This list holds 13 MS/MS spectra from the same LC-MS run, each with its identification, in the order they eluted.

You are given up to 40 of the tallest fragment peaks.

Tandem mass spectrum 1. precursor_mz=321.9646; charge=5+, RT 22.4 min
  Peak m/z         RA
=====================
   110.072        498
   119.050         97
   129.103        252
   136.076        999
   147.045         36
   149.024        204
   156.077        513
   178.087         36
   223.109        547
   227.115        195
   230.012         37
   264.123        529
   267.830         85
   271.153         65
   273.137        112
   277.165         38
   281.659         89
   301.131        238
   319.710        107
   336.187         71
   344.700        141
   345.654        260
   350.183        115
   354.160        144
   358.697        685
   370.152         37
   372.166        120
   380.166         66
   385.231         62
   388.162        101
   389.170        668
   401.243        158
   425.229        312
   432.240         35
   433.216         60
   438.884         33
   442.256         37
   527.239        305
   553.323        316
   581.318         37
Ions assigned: [(156.08, "y1+ +H"), (227.12, "y2+ +A"), (527.24, "y4+ +HY"), (264.12, "y4++"), (345.65, "y5++ +Y"), (389.17, "y6++ +S"), (438.88, "y11+++"), (281.66, "b4++"), (358.70, "b6++ +PG"), (277.17, "b7+++ +L"), (372.17, "y3-H2O+"), (380.17, "y6-H2O++"), (350.18, "b6-NH3++"), (271.15, "internal NR"), (273.14, "internal YH-CO"), (301.13, "internal YH"), (370.15, "internal SYH-H2O"), (388.16, "internal SYH"), (425.23, "internal NRPG"), (110.07, "immonium H"), (136.08, "immonium Y")]
Match: YKNRPGLSYHYAH (99%)
Calculated mass: 1604.7848 Da
Precursor mass error: +1.1 ppm
Matched intensity: 71%
Precursor neutral mass: 1604.787 Da
Stretches of unproven order: Y1-K2, N3-R4, P5-G6, H10-Y11

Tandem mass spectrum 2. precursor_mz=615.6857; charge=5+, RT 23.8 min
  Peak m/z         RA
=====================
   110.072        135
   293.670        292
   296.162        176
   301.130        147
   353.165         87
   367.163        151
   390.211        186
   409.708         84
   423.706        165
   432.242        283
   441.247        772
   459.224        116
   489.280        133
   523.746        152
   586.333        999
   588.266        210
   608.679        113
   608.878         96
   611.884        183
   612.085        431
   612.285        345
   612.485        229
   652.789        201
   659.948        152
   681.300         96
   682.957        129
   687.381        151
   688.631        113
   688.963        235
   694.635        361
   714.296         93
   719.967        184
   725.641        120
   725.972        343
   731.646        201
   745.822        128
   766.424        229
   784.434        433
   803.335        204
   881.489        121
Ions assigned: [(390.21, "y3+ +SQR"), (489.28, "y4+ +V"), (586.33, "y5+ +P"), (293.67, "y5++"), (687.38, "y6+ +T"), (784.43, "y7+ +P"), (881.49, "y8+ +P"), (441.25, "y8++"), (301.13, "b2+ +HY"), (367.16, "b6++"), (423.71, "b7++ +L"), (459.22, "b8++ +A"), (523.75, "b9++ +E"), (588.27, "b10++ +E"), (652.79, "b11++ +E"), (681.30, "b12++ +G"), (745.82, "b13++ +E"), (803.34, "b14++ +D"), (659.95, "b17+++ +KED"), (688.96, "b18+++ +S"), (731.65, "b19+++ +Q"), (766.42, "y7-H2O+"), (432.24, "y8-H2O++"), (611.88, "p-H2O^5"), (612.09, "p-NH3^5"), (296.16, "internal PPT"), (110.07, "immonium H"), (612.29, "p-NH3^5 iso1"), (612.49, "p-NH3^5 iso2")]
Match: HYAHSHLAEEEGEDKEDSQPPTPVSQR picked at isotope +1 (90%)
Calculated mass: 3072.3809 Da
Matched intensity: 81%
Precursor neutral mass: 3073.392 Da (M+1 peak)
Stretches of unproven order: H1-Y2, A3-H6, K15-D17, S25-R27

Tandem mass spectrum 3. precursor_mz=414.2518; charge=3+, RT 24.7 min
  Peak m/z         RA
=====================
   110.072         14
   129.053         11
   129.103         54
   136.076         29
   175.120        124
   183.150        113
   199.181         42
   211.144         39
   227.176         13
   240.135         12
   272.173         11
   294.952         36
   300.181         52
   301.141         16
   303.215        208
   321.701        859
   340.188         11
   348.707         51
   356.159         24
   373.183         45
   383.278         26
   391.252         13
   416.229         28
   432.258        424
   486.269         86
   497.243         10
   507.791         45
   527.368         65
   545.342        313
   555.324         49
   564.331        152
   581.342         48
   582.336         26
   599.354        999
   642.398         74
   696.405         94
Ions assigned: [(175.12, "y1+ +R"), (303.22, "y2+ +K"), (432.26, "y3+ +E"), (545.34, "y4+ +L"), (642.40, "y5+ +P"), (321.70, "y5++"), (507.79, "y8++ +RTD"), (564.33, "y9++ +L"), (227.18, "b2+ +LL"), (383.28, "b3+ +R"), (599.35, "b5+ +TD"), (300.18, "b5++"), (696.41, "b6+ +P"), (348.71, "b6++"), (555.32, "y9-H2O++"), (581.34, "b5-H2O+"), (199.18, "a2+"), (183.15, "internal PL-CO"), (211.14, "internal PL"), (340.19, "internal PLE"), (373.18, "internal RTD"), (486.27, "internal LRTD")]
Match: LLRTDPLEKR (99%)
Calculated mass: 1239.7299 Da
Precursor mass error: +2.9 ppm
Matched intensity: 92%
Precursor neutral mass: 1239.734 Da
Stretches of unproven order: T4-D5

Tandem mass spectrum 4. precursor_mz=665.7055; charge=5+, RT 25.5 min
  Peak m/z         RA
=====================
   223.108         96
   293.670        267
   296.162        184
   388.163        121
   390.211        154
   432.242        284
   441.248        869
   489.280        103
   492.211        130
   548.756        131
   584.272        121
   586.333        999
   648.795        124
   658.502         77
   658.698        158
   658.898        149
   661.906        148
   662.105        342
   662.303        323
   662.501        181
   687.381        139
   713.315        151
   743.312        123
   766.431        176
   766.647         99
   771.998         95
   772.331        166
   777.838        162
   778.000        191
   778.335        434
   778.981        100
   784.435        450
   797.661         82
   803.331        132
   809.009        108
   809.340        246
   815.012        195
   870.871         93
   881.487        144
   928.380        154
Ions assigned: [(390.21, "y3+ +SQR"), (489.28, "y4+ +V"), (586.33, "y5+ +P"), (293.67, "y5++"), (687.38, "y6+ +T"), (784.44, "y7+ +P"), (881.49, "y8+ +P"), (441.25, "y8++"), (388.16, "b3+ +SYH"), (492.21, "b8++"), (548.76, "b9++ +L"), (584.27, "b10++ +A"), (648.80, "b11++ +E"), (713.32, "b12++ +E"), (777.84, "b13++ +E"), (870.87, "b15++ +GE"), (928.38, "b16++ +D"), (743.31, "b19+++ +KED"), (772.33, "b20+++ +S"), (815.01, "b21+++ +Q"), (766.43, "y7-H2O+"), (432.24, "y8-H2O++"), (223.11, "a2+"), (661.91, "p-H2O^5"), (662.11, "p-NH3^5"), (296.16, "internal PPT"), (662.30, "p-NH3^5 iso1"), (662.50, "p-NH3^5 iso2"), (778.34, "b13++ iso1")]
Match: SYHYAHSHLAEEEGEDKEDSQPPTPVSQR picked at isotope +1 (90%)
Calculated mass: 3322.4763 Da
Matched intensity: 83%
Precursor neutral mass: 3323.491 Da (M+1 peak)
Stretches of unproven order: S1-H3, Y4-H8, G14-E15, K17-D19, S27-R29

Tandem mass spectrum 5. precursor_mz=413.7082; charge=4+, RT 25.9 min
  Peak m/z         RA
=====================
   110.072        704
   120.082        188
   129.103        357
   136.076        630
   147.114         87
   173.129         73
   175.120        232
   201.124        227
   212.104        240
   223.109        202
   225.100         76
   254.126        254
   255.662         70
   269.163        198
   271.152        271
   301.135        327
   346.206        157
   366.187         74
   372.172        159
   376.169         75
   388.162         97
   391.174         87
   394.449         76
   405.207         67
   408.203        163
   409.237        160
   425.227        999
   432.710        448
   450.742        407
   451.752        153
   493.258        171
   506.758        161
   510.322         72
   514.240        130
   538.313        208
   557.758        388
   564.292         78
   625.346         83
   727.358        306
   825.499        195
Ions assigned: [(269.16, "y2+ +HL"), (493.26, "y4+ +HS"), (564.29, "y5+ +A"), (727.36, "y6+ +Y"), (432.71, "y7++ +H"), (514.24, "y8++ +Y"), (557.76, "y9++ +S"), (372.17, "y9+++"), (271.15, "b2+ +NR"), (425.23, "b4+ +PG"), (538.31, "b5+ +L"), (625.35, "b6+ +S"), (254.13, "b2-NH3+"), (408.20, "b4-NH3+"), (173.13, "internal LS-CO"), (201.12, "internal LS"), (225.10, "internal HS"), (388.16, "internal SYH"), (110.07, "immonium H"), (136.08, "immonium Y")]
Match: NRPGLSYHYAHSHL (99%)
Calculated mass: 1650.8015 Da
Precursor mass error: +1.3 ppm
Matched intensity: 63%
Precursor neutral mass: 1650.804 Da
Stretches of unproven order: N1-R2, P3-G4, H11-S12, H13-L14

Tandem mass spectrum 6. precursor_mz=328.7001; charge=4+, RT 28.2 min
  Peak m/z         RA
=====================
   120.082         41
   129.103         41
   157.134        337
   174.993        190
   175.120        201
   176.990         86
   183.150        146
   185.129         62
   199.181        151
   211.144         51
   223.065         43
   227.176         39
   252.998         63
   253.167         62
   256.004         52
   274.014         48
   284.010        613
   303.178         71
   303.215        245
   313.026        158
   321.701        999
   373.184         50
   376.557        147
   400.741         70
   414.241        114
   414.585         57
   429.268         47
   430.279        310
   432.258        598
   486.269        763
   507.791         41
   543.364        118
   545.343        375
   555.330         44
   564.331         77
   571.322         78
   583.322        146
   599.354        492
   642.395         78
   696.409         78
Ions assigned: [(175.12, "y1+ +R"), (303.22, "y2+ +K"), (432.26, "y3+ +E"), (545.34, "y4+ +L"), (642.40, "y5+ +P"), (321.70, "y5++"), (507.79, "y8++ +RTD"), (564.33, "y9++ +L"), (376.56, "y9+++"), (185.13, "b2+ +AL"), (555.33, "y9-H2O++"), (157.13, "a2+"), (183.15, "internal PL-CO"), (199.18, "internal LL-CO"), (211.14, "internal PL"), (227.18, "internal LL"), (373.18, "internal RTD"), (486.27, "internal LRTD")]
Match: ALLRTDPLEKR (99%)
Calculated mass: 1310.7670 Da
Precursor mass error: +3.2 ppm
Matched intensity: 60%
Precursor neutral mass: 1310.771 Da
Stretches of unproven order: A1-L2, R4-D6

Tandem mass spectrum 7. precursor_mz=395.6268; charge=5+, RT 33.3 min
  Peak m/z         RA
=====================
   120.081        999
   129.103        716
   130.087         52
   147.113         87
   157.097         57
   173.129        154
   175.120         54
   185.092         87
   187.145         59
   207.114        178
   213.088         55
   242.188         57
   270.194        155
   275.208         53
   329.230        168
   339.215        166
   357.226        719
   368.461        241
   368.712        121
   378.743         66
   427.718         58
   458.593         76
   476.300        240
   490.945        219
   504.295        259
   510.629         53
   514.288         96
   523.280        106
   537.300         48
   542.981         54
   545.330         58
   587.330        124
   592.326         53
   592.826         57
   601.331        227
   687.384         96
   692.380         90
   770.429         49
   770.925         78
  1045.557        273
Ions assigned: [(147.11, "y1+ +K"), (275.21, "y2+ +K"), (1045.56, "y9+"), (523.28, "y9++"), (587.33, "y10++ +K"), (687.38, "y12++ +SI"), (458.59, "y12+++"), (490.95, "y13+++ +P"), (270.19, "b2+ +RL"), (357.23, "b3+ +S"), (504.30, "b4+ +F"), (129.10, "y1-H2O+"), (130.09, "y1-NH3+"), (339.22, "b3-H2O+"), (329.23, "a3+"), (476.30, "a4+"), (157.10, "internal PS-CO"), (185.09, "internal PS"), (213.09, "internal PD"), (242.19, "internal IK"), (120.08, "immonium F")]
Match: RLSFPSIKPDTDQTLKK (99%)
Calculated mass: 1973.0946 Da
Precursor mass error: +1.5 ppm
Matched intensity: 73%
Precursor neutral mass: 1973.098 Da
Stretches of unproven order: R1-L2, S6-I7, P9-L15

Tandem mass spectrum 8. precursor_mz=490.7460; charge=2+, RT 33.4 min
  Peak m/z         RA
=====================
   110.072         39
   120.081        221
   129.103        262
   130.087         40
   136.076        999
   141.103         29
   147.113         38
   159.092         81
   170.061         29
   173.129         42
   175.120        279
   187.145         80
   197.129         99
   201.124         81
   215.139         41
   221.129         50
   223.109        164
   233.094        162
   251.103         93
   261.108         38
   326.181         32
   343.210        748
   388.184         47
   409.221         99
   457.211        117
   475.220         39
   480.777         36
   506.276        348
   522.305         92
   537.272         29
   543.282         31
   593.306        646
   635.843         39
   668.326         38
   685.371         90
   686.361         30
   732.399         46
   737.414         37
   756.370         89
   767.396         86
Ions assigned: [(175.12, "y1+ +R"), (343.21, "y3+ +PA"), (506.28, "y4+ +Y"), (593.31, "y5+ +S"), (756.37, "y6+ +Y"), (388.18, "b3+ +[-17.0265]-QLY"), (475.22, "b4+ +S"), (326.18, "y3-NH3+"), (457.21, "b4-H2O+"), (197.13, "a2+"), (223.11, "internal YS-CO"), (233.09, "internal YS-H2O"), (251.10, "internal YS"), (136.08, "immonium Y")]
Match: [-17.0265]-QLYSYPAR (99%)
Calculated mass: 979.4763 Da
Precursor mass error: +1.1 ppm
Matched intensity: 69%
Precursor neutral mass: 979.477 Da
Stretches of unproven order: Q1-L2, P6-A7

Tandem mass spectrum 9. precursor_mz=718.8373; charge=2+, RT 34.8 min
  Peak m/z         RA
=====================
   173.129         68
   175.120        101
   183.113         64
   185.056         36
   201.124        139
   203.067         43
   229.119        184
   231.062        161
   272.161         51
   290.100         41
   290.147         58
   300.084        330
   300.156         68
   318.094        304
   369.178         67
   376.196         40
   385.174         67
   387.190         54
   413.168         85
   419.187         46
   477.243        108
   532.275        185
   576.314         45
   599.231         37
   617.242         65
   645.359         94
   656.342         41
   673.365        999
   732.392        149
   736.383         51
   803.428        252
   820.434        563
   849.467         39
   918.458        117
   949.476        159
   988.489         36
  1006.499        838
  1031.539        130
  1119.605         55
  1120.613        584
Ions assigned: [(175.12, "y1+ +R"), (376.20, "y3+ +NS"), (477.24, "y4+ +T"), (576.31, "y5+ +V"), (673.37, "y6+ +P"), (820.43, "y7+ +F"), (949.48, "y8+ +E"), (1006.50, "y9+ +G"), (231.06, "b2+ +DD"), (318.09, "b3+ +S"), (617.24, "b6+ +LGE"), (656.34, "y6-NH3+"), (988.49, "y9-H2O+"), (300.08, "b3-H2O+"), (413.17, "b4-H2O+"), (599.23, "b6-H2O+"), (203.07, "a2+"), (290.10, "a3+"), (173.13, "internal SL-CO"), (183.11, "internal SL-H2O"), (201.12, "internal SL"), (300.16, "internal LGE"), (387.19, "internal SLGE")]
Match: DDSLGEFPVTNSR (99%)
Calculated mass: 1435.6579 Da
Precursor mass error: +1.5 ppm
Matched intensity: 67%
Precursor neutral mass: 1435.660 Da
Stretches of unproven order: N11-S12

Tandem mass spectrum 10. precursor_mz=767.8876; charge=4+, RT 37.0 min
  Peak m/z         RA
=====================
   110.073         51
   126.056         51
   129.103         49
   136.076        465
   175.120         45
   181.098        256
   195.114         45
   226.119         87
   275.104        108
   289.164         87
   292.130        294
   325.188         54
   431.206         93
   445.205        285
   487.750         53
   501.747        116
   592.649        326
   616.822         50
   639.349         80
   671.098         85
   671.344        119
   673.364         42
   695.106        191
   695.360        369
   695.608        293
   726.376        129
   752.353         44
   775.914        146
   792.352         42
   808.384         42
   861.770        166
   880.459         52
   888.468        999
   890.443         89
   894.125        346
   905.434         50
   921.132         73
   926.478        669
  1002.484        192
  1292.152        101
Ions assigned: [(175.12, "y1+ +R"), (289.16, "y2+ +N"), (639.35, "y11++"), (726.38, "y13++ +SS"), (775.91, "y14++ +V"), (888.47, "y16++ +PQ"), (592.65, "y16+++"), (1292.15, "y23++"), (861.77, "y23+++"), (894.13, "y24+++ +P"), (926.48, "y25+++ +P"), (695.11, "y25++++"), (292.13, "b2+ +YQ"), (275.10, "b2-NH3+"), (195.11, "internal PP"), (226.12, "internal QP"), (325.19, "internal PQV"), (110.07, "immonium H"), (136.08, "immonium Y"), (695.36, "y25++++ iso1"), (695.61, "y25++++ iso2")]
Match: YQPPPSMQNHIPQVSSPAPLPRPMENR (90%)
Calculated mass: 3067.5120 Da
Precursor mass error: +3.0 ppm
Matched intensity: 74%
Precursor neutral mass: 3067.521 Da
Stretches of unproven order: Y1-Q2, P5-I11, P12-Q13, P17-E25

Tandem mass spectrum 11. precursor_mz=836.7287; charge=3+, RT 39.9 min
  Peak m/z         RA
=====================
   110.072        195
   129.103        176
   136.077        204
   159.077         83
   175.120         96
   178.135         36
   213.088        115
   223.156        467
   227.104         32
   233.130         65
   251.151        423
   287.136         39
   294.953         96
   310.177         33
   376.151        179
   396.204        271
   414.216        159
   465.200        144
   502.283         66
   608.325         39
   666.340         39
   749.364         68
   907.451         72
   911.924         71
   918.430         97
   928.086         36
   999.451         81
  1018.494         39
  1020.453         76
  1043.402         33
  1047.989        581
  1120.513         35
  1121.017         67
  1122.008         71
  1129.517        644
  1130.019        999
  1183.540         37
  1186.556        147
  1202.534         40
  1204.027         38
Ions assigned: [(175.12, "y1+ +R"), (502.28, "y4+ +PVM"), (608.33, "y9++"), (999.45, "y16++"), (1047.99, "y17++ +P"), (1129.52, "y18++ +Y"), (251.15, "b2+ +HI"), (414.22, "b3+ +Y"), (1120.51, "y18-H2O++"), (396.20, "b3-H2O+"), (223.16, "a2+"), (110.07, "immonium H"), (136.08, "immonium Y"), (1121.02, "y18-H2O++ iso1"), (1130.02, "y18++ iso1")]
Match: HIYPYSSSQDDEEWLRPVMR (90%)
Calculated mass: 2507.1540 Da
Precursor mass error: +4.1 ppm
Matched intensity: 70%
Precursor neutral mass: 2507.164 Da
Stretches of unproven order: H1-I2, Y5-D11, E12-R16, P17-M19

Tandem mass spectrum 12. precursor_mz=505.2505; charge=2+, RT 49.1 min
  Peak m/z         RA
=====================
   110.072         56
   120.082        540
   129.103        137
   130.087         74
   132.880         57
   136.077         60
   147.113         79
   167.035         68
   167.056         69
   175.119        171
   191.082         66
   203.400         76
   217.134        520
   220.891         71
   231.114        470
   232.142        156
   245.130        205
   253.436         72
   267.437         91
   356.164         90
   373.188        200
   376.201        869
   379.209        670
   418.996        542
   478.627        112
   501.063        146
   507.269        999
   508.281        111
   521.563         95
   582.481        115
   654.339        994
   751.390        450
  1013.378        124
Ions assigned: [(175.12, "y1+ +R"), (232.14, "y2+ +G"), (379.21, "y3+ +F"), (507.27, "y4+ +Q"), (654.34, "y5+ +F"), (751.39, "y6+ +P"), (376.20, "y6++"), (356.16, "b3+ +[-17.0265]-QFP"), (231.11, "a2+"), (217.13, "internal FP-CO"), (245.13, "internal FP"), (373.19, "internal PFQ"), (120.08, "immonium F")]
Match: [-17.0265]-QFPFQFGR (99%)
Calculated mass: 1008.4818 Da
Precursor mass error: +4.6 ppm
Matched intensity: 74%
Precursor neutral mass: 1008.486 Da
Stretches of unproven order: Q1-F2

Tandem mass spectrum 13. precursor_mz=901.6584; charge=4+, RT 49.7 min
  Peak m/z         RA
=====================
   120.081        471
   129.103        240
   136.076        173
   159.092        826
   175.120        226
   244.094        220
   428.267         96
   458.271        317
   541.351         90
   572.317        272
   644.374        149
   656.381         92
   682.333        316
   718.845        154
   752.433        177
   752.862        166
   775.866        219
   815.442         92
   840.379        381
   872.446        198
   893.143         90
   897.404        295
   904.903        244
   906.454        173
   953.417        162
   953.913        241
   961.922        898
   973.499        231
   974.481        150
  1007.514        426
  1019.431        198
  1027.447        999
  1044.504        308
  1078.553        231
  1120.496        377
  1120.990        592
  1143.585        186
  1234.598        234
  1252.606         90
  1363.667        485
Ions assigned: [(175.12, "y1+ +R"), (458.27, "y4+ +PVS"), (572.32, "y5+ +N"), (815.44, "y7+ +DK"), (1044.50, "y9+ +ND"), (1143.59, "y10+ +V"), (775.87, "y13++ +DYE"), (840.38, "y14++ +E"), (904.90, "y15++ +E"), (961.92, "y16++ +N"), (1027.45, "y17++ +M"), (1120.50, "y18++ +W"), (428.27, "b3+ +KWI"), (541.35, "b4+ +L"), (656.38, "b5+ +D"), (872.45, "b7+ +TD"), (973.50, "b8+ +T"), (1234.60, "b10+ +FN"), (1363.67, "b11+ +E"), (682.33, "b11++"), (953.42, "b15-H2O++"), (953.91, "b15-NH3++"), (244.09, "internal NE"), (120.08, "immonium F"), (136.08, "immonium Y"), (159.09, "immonium W"), (1120.99, "y18++ iso1")]
Match: KWILDTDTFNEWMNEEDYEVNDDKNPVSR picked at isotope +1 (90%)
Calculated mass: 3601.5944 Da
Matched intensity: 78%
Precursor neutral mass: 3602.604 Da (M+1 peak)
Stretches of unproven order: K1-I3, T6-D7, F9-N10, D17-E19, N21-D22, D23-K24, P26-S28

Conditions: The sample comes from Homo sapiens. MS2 fragmentation method: HCD.